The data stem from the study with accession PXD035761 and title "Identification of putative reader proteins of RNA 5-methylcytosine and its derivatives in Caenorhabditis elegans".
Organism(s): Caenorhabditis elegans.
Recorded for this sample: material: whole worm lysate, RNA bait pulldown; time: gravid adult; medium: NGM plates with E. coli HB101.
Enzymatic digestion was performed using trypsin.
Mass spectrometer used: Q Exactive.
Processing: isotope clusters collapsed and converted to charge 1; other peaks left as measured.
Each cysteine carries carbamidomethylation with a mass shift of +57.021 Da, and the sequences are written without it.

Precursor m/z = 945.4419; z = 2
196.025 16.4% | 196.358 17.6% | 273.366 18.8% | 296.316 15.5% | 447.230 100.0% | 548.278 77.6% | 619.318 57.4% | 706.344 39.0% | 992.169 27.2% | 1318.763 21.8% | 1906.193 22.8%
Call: YSPVTADMYNEPSFLR, probability 40%
Observed mass: 1888.869 Da
Fragment ions: 447.230 b4, 548.278 b5, 619.318 b6